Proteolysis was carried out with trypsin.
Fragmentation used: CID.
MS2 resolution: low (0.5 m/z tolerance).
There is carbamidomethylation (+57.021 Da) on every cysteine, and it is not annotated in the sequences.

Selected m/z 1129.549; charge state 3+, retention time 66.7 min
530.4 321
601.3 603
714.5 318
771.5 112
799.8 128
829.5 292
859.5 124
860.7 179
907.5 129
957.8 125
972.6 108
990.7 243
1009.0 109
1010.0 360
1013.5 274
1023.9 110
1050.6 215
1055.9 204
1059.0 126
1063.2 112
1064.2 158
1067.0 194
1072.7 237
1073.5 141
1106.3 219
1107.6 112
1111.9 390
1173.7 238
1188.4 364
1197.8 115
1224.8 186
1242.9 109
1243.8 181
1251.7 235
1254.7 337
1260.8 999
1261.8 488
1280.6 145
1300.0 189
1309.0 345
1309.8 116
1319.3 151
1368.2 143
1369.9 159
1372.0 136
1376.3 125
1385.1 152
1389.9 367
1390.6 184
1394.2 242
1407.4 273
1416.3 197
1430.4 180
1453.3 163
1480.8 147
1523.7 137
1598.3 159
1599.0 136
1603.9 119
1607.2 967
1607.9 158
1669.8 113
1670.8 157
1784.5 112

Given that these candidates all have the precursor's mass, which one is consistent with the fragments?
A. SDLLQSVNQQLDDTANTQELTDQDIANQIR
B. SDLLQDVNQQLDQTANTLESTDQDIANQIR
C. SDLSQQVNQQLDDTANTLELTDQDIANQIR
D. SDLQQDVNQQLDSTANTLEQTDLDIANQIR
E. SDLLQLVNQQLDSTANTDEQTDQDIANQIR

SDLLQDVNQQLDQTANTLESTDQDIANQIR, labeled B. Matching the b and y ions to the spectrum gives 9 for A, 21 for B, 9 for C, 7 for D and 11 for E.

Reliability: almost certain
Peak labels: 530.4 y4 | 601.3 y5 | 714.5 y6 | 771.5 b7 | 829.5 y7 | 859.5 y15^2+ | 957.8 y8 | 990.7 b18-H2O^2+ | 1010.0 y18^2+ | 1013.5 b9 | 1064.2 b19^2+ | 1067.0 y19^2+ | 1072.7 y9 | 1073.5 y9 M+1 | 1107.6 b20^2+ | 1173.7 y10 | 1251.7 y22^2+ | 1254.7 b11 | 1260.8 y11 | 1261.8 y11 M+1 | 1309.0 y23^2+ | 1369.9 b12 | 1389.9 y12 | 1480.8 b13-NH3 | 1599.0 b14 | 1603.9 y14 | 1607.2 b29^2+ | 1669.8 b15